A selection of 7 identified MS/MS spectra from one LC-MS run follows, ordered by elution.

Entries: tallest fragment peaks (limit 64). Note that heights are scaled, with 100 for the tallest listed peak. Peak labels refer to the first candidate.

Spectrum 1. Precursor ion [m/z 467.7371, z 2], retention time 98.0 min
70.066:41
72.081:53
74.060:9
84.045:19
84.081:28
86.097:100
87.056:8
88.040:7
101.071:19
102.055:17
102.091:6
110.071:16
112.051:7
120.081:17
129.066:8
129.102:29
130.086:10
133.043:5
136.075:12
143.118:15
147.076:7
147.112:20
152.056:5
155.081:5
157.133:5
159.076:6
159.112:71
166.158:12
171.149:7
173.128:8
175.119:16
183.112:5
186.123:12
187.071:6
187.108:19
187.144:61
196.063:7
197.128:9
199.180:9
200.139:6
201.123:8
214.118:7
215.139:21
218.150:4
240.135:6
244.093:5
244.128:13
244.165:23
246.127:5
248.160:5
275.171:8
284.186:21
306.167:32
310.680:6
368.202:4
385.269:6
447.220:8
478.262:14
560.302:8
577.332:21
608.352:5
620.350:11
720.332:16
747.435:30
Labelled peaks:
147.112: y1 +K
218.150: y2 +A
275.171: y3 +G
447.220: y5 +GD
560.302: y6 +L
720.332: y7 +C[Carbamidomethyl]
215.139: b2 +TI
129.102: y1-H2O
130.086: y1-NH3
200.139: y2-H2O
201.123: y2-NH3
197.128: b2-H2O
74.060: a1
187.144: a2
244.093: DGA internal
84.081: imm. K-NH3
86.097: imm. L/I
88.040: imm. D
133.043: imm. C(cam)
Top candidate: TIC[Carbamidomethyl]LGDGAK [99%]
Chemical formula: C38H67N11O14S
Calculated monoisotopic mass: 933.4590 Da
Order not fixed by the main ion series: T1-I2, G5-D6
Probably mixed in: SVGIVTTTR (2+, m/z 467.27): y1 175.119, b2 187.108, b3 244.128, y4 478.262, y5 577.332, y7 747.435

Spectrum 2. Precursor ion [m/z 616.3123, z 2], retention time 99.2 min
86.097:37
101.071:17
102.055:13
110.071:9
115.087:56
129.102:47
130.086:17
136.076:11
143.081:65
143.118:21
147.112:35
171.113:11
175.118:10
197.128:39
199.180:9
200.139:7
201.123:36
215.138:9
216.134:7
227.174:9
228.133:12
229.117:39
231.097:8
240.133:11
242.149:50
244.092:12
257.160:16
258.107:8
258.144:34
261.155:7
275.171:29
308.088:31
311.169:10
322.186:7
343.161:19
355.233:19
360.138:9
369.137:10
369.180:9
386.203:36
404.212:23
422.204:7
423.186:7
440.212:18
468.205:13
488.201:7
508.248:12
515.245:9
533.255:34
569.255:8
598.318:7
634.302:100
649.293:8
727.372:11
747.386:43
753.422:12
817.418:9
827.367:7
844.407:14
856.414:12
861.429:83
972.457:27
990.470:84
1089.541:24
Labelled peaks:
147.112: y1 +K
275.171: y2 +Q
404.212: y3 +E
533.255: y4 +E
634.302: y5 +T
747.386: y6 +L
861.429: y7 +N
990.470: y8 +E
1089.541: y9 +V
143.081: b2 +AA
242.149: b3 +V
598.318: b6 +ENL
129.102: y1-H2O
130.086: y1-NH3
257.160: y2-H2O
258.144: y2-NH3
386.203: y3-H2O
515.245: y4-H2O
844.407: y7-NH3
972.457: y8-H2O
468.205: b5-NH3
115.087: a2
143.118: AV-CO internal
171.113: AV internal
197.128: LT-H2O internal
200.139: NL-CO internal
201.123: VE-CO internal
215.138: LT internal
228.133: NL internal
229.117: VE internal
231.097: TE internal
244.092: EN internal
258.107: EQ internal
343.161: VEN internal
360.138: TEE internal
488.201: TEEQ internal
86.097: imm. L/I
101.071: imm. Q
102.055: imm. E
Top candidate: AAVENLTEEQK [99%]
Chemical formula: C51H86N14O21
Calculated monoisotopic mass: 1230.6092 Da
Order not fixed by the main ion series: none

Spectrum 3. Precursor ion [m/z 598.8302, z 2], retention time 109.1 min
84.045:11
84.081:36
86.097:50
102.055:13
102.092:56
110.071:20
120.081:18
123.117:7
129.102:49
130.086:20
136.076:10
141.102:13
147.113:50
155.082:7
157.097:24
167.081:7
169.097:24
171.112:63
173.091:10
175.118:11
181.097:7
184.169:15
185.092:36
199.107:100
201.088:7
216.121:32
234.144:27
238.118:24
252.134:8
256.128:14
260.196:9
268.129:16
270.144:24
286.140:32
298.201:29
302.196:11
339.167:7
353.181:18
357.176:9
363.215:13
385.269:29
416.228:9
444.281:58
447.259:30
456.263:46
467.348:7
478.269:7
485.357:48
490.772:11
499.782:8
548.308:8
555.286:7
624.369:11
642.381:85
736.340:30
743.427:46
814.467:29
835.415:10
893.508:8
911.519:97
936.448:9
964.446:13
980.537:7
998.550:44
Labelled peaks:
147.113: y1 +K
260.196: y2 +I
444.281: y4 +PS
642.381: y6 +PT
743.427: y7 +T
814.467: y8 +A
911.519: y9 +P
456.263: y9^2
998.550: y10 +S
499.782: y10^2
548.308: y11^2 +P
199.107: b2 +TP
286.140: b3 +S
129.102: y1-H2O
130.086: y1-NH3
624.369: y6-H2O
363.215: y7-H2O^2
893.508: y9-H2O
447.259: y9-H2O^2
980.537: y10-H2O
490.772: y10-H2O^2
181.097: b2-H2O
268.129: b3-H2O
171.112: a2
141.102: PA-CO internal
155.082: AT-H2O internal
157.097: PS-CO internal
167.081: PS-H2O internal
169.097: PA internal
173.091: AT internal
185.092: PS internal
238.118: SPA-H2O internal
252.134: PAT-H2O internal
256.128: SPA internal
270.144: PAT internal
353.181: PSPA internal
357.176: SPAT internal
84.081: imm. K-NH3
86.097: imm. L/I
Top candidate: TPSPATPTPSIK [99%]
Chemical formula: C53H89N13O18
Calculated monoisotopic mass: 1195.6449 Da
Order not fixed by the main ion series: P7-T8, P9-S10

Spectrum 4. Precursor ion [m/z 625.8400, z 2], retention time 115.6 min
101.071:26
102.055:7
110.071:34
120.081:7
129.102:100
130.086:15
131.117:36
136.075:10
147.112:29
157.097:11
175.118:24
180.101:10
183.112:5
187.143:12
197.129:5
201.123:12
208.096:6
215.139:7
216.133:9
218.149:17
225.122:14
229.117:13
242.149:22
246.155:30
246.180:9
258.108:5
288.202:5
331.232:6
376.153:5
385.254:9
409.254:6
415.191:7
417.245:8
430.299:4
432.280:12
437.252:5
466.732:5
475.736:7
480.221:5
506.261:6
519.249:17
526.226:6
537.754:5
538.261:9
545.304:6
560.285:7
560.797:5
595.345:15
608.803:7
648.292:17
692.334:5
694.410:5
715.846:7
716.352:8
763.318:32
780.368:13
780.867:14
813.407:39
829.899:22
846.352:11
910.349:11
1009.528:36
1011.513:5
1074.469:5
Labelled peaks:
147.112: y1 +K
218.149: y2 +A
331.232: y3 +I
432.280: y4 +T
595.345: y5 +Y
694.410: y6 +V
1009.528: y9 +SNN
242.149: b2 +LQ
129.102: y1-H2O
130.086: y1-NH3
201.123: y2-NH3
225.122: b2-NH3
415.191: SNNV internal
101.071: imm. Q
136.075: imm. Y
Top candidate: LQSNNVYTIAK [99%]
Chemical formula: C55H91N15O18
Calculated monoisotopic mass: 1249.6667 Da
Order not fixed by the main ion series: L1-Q2, S3-N5
Probably mixed in: LDLM[Oxidation]DEGTDAR (2+, m/z 626.28): y1 175.118, b2 229.117, y2 246.155, y5 519.249, y6 648.292, y7 763.318, y8 910.349

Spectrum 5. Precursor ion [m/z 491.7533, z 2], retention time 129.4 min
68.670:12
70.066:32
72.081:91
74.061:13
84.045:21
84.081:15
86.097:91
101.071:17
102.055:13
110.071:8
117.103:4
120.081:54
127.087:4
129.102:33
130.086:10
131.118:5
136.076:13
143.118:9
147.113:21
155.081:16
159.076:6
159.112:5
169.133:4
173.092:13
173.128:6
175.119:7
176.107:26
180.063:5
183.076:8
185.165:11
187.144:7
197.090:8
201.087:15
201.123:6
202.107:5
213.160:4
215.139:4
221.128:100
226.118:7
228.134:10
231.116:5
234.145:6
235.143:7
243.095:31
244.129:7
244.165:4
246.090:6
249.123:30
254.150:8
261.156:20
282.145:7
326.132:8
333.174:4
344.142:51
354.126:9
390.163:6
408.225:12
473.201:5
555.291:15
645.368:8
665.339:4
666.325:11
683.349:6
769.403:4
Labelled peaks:
147.113: y1 +K
261.156: y2 +N
408.225: y3 +F
555.291: y4 +F
683.349: y5 +Q
201.087: b2 +EA
129.102: y1-H2O
130.086: y1-NH3
244.129: y2-NH3
666.325: y5-NH3
183.076: b2-H2O
282.145: b3-H2O
102.055: a1
173.092: a2
72.081: imm. V
84.045: imm. E-H2O
84.081: imm. K-NH3
101.071: imm. Q
120.081: imm. F
Top candidate: EAVQFFNK [99%]
Chemical formula: C46H67N11O13
Calculated monoisotopic mass: 981.4920 Da
Order not fixed by the main ion series: E1-A2

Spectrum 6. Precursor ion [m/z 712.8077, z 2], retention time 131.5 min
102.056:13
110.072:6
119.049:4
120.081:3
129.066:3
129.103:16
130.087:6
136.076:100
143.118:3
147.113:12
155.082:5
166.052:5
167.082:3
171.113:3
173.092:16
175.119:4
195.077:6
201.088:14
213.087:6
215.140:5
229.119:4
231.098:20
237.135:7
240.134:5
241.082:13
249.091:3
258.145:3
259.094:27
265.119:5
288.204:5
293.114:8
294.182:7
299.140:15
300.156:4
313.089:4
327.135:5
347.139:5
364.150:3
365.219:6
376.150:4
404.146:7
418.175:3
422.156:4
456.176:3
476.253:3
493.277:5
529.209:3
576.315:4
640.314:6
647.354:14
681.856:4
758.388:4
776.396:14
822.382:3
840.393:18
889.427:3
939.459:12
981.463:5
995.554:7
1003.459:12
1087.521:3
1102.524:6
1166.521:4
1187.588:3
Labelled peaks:
147.113: y1 +K
294.182: y2 +F
365.219: y3 +A
493.277: y4 +Q
640.314: y5 +M[Oxidation]
840.393: y7 +EA
1003.459: y8 +Y
1166.521: y9 +Y
259.094: b2 +EE
422.156: b3 +Y
129.103: y1-H2O
130.087: y1-NH3
476.253: y4-NH3
576.315: y5-CH4SO
647.354: y6-CH4SO
776.396: y7-CH4SO
822.382: y7-H2O
939.459: y8-CH4SO
1102.524: y9-CH4SO
241.082: b2-H2O
404.146: b3-H2O
102.056: a1
231.098: a2
173.092: EA-CO internal
201.088: EA internal
265.119: EY-CO internal
293.114: EY internal
299.140: YY-CO internal
327.135: YY internal
347.139: AM[Oxidation]Q internal
364.150: YEA internal
418.175: AM[Oxidation]QA internal
456.176: EYY internal
120.081: imm. F
136.076: imm. Y
Top candidate: EEYYEAM[Oxidation]QAFK [99%]
Chemical formula: C64H89N13O22S
Calculated monoisotopic mass: 1423.5966 Da
Order not fixed by the main ion series: E5-A6

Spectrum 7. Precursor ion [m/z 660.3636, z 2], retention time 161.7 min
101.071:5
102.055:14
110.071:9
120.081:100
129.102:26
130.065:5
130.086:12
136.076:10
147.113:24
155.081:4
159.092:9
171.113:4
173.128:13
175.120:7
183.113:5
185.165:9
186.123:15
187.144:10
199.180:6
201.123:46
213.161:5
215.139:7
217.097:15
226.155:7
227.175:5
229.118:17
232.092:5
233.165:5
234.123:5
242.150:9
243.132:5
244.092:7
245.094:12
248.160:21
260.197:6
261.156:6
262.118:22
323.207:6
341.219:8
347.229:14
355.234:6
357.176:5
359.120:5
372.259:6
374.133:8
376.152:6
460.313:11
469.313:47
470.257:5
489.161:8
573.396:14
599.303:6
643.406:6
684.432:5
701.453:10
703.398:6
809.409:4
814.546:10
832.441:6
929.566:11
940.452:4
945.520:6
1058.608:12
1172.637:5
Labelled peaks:
147.113: y1 +K
248.160: y2 +T
347.229: y3 +V
460.313: y4 +L
573.396: y5 +L
701.453: y6 +Q
814.546: y7 +L
929.566: y8 +D
1058.608: y9 +E
262.118: b2 +FN
129.102: y1-H2O
130.086: y1-NH3
684.432: y6-NH3
245.094: b2-NH3
374.133: b3-NH3
489.161: b4-NH3
234.123: a2
173.128: VT-CO internal
183.113: VT-H2O internal
185.165: LV-CO internal
199.180: LL-CO internal
201.123: VT internal
213.161: LV internal
227.175: LL internal
229.118: DL internal
242.150: LQ internal
244.092: NE internal
355.234: LQL internal
357.176: DLQ internal
359.120: NED internal
470.257: DLQL internal
101.071: imm. Q
102.055: imm. E
120.081: imm. F
Top candidate: FNEDLQLLVTK [99%]
Chemical formula: C60H98N14O19
Calculated monoisotopic mass: 1318.7133 Da
Order not fixed by the main ion series: F1-N2

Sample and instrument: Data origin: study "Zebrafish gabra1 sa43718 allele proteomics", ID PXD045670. Species of origin: Danio rerio. Proteomics of whole brain homogenates from zebrafish larvae carrying the gabra1 sa43718 nonsense allele compared with wildtype siblings. Pools of nine brains per genotype with two biological replicates were analysed to find proteins with abnormal expression after loss of gabra1 function. The protein sample was treated with trypsin for digestion. MS/MS acquired on Q Exactive.